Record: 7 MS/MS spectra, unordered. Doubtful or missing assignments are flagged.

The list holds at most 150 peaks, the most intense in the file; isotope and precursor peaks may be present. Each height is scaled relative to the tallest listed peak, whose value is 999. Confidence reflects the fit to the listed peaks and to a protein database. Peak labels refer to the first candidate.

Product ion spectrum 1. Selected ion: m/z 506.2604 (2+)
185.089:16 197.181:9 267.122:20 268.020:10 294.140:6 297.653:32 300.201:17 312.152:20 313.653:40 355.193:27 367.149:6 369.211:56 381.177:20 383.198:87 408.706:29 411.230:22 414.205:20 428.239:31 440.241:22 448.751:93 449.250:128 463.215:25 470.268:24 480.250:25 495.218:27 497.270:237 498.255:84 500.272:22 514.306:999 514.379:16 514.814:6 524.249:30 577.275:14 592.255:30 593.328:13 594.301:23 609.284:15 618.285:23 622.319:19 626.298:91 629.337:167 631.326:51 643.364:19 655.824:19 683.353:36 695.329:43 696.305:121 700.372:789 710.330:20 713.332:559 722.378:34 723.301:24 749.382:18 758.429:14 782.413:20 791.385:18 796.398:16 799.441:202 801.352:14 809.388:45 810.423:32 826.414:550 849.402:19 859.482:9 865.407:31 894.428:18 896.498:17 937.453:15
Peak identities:
| m/z | ion |
|---|---|
| 185.089 | a2 |
| 294.140 | b3-18 |
| 312.152 | b3 |
| 383.198 | b4 |
| 440.241 | y8-17^2 |
| 448.751 | y8^2 |
| 514.306 | y4 |
| 629.337 | y5 |
| 683.353 | y6-17 |
| 700.372 | y6 |
| 782.413 | y7-17 |
| 799.441 | y7 |
| 896.498 | y8 |
Candidates:
* DPVADPNKR, 80%
Neutral mass: 1010.506 Da

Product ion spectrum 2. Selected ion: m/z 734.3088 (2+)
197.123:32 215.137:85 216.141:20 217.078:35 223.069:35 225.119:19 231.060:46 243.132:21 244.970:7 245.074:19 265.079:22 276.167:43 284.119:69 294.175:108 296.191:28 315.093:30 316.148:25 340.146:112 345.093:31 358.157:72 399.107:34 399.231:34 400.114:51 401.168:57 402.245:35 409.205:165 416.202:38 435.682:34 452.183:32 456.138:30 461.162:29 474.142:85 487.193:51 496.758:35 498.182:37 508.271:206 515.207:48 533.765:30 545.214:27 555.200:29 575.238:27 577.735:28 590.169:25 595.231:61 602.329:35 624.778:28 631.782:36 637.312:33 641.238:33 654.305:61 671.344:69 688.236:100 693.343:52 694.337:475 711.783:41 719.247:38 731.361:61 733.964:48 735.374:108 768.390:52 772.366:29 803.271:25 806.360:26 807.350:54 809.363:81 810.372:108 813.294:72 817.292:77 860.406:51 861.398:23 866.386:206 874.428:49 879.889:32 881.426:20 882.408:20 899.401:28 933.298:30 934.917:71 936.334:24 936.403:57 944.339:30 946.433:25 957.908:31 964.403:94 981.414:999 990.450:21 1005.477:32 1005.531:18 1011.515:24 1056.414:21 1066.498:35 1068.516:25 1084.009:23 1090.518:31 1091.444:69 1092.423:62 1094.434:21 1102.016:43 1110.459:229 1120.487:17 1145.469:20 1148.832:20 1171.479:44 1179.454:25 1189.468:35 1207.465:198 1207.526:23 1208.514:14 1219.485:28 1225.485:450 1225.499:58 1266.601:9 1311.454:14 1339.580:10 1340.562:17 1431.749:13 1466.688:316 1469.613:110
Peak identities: none
Candidates: no reliable match
Neutral mass: 1466.603 Da

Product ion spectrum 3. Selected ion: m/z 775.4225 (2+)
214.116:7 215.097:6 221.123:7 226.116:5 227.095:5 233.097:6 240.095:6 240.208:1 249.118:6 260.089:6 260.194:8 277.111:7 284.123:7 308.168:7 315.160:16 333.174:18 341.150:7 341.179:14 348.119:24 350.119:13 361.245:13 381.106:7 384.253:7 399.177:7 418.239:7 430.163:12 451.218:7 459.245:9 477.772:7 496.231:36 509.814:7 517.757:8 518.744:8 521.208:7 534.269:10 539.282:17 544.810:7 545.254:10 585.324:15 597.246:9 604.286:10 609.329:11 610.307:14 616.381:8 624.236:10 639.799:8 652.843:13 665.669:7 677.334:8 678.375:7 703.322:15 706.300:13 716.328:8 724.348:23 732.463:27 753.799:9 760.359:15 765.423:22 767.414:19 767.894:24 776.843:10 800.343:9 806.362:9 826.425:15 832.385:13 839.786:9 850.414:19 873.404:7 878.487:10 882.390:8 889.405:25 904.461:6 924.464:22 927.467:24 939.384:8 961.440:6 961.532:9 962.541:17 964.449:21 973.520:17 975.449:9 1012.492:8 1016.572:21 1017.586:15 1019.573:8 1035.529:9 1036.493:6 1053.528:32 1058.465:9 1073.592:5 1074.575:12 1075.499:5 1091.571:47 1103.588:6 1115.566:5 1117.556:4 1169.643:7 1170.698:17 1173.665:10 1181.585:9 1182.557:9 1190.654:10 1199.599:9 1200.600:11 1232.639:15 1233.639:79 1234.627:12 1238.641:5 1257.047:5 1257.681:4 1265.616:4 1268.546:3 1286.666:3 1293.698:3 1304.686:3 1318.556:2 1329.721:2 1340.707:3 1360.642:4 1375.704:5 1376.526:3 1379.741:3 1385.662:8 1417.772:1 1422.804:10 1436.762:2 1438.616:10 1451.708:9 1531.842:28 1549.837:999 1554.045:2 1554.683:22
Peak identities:
| m/z | ion |
|---|---|
| 418.239 | y3-17 |
| 534.269 | b4 |
| 760.359 | b6 |
| 889.405 | b7 |
| 1016.572 | y8 |
| 1115.566 | b9 |
| 1375.704 | b11 |
| 1549.837 | parent |
Candidates:
* EFTRPEEIIFLR, 70%
Neutral mass: 1548.830 Da

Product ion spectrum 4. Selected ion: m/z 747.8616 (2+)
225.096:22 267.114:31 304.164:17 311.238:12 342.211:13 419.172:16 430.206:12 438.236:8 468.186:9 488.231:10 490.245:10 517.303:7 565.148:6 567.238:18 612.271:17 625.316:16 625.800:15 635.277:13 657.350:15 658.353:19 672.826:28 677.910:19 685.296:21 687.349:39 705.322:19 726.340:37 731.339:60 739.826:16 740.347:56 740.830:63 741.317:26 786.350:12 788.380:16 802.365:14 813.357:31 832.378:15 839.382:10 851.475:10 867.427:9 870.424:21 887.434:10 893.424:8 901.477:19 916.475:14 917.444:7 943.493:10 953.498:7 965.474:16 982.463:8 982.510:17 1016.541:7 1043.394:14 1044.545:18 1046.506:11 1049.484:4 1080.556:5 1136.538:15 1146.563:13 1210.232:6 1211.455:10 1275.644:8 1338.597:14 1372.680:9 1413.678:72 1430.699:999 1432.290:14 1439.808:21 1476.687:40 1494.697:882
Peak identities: none
Candidates: unidentified
Neutral mass: 1493.709 Da

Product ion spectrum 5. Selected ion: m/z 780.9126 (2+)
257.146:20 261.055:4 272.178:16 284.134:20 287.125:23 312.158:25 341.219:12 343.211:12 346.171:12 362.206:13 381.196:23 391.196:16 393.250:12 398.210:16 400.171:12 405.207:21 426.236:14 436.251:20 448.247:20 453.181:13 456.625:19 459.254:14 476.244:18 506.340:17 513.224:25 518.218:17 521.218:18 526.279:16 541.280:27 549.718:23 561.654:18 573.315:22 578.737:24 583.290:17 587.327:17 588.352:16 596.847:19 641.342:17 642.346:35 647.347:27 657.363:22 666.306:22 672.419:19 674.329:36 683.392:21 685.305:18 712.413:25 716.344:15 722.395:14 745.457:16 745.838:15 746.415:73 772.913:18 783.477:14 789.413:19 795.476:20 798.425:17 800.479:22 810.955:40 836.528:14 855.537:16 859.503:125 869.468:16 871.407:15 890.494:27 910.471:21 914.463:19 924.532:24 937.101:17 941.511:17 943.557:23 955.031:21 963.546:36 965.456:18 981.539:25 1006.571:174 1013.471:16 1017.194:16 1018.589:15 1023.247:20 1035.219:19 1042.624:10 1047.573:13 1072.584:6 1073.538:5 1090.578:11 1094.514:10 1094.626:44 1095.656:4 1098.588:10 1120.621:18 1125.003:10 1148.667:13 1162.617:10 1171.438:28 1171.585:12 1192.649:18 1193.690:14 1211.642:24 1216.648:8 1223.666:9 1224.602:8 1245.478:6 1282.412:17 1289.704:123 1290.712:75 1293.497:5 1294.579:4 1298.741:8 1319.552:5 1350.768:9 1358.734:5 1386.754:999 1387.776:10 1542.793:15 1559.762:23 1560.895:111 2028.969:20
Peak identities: none
Candidates: none found
Neutral mass: 1559.811 Da

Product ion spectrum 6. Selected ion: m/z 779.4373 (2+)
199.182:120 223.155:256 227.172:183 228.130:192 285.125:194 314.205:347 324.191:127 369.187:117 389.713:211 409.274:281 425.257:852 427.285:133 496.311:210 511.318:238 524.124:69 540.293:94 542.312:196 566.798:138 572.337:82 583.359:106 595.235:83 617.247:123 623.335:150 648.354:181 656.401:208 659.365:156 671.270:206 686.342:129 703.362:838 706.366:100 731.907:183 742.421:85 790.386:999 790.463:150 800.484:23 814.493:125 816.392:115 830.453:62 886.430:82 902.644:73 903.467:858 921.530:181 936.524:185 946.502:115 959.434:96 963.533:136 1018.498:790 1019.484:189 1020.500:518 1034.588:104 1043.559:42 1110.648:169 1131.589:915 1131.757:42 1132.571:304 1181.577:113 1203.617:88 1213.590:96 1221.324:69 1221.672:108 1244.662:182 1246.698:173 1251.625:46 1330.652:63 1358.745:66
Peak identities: none
Candidates: no reliable match
Neutral mass: 1556.860 Da

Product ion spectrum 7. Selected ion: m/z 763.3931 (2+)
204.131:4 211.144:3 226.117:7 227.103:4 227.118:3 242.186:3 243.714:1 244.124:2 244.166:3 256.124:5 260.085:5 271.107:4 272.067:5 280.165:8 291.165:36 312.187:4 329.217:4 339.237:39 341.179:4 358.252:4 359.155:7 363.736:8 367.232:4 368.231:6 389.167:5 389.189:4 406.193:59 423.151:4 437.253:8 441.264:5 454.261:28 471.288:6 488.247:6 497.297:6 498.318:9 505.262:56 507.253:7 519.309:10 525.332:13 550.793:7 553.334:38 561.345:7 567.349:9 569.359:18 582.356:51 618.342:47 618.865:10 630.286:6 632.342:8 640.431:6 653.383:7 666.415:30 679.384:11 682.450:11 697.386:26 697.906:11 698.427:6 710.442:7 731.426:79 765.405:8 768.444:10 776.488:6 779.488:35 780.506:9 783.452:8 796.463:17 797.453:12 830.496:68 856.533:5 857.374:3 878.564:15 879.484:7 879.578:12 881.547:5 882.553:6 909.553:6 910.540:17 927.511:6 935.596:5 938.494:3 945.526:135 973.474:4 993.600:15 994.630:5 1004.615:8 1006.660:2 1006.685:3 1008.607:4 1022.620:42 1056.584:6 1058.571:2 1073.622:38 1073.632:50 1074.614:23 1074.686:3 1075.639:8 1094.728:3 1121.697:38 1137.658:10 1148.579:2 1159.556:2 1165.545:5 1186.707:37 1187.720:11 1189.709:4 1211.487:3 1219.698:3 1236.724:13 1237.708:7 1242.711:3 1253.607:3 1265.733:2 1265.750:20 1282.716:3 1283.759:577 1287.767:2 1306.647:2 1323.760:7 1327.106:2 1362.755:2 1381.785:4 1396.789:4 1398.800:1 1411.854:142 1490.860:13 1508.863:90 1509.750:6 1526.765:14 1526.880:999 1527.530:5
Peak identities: none
Candidates: unknown
Neutral mass: 1524.772 Da

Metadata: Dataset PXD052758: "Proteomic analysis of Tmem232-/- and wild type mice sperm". Source organism: Mus musculus. Digestion: trypsin. Mass spectrometer: timsTOF Pro. Where isotope peaks gave a fragment's charge, it was converted to its singly charged m/z.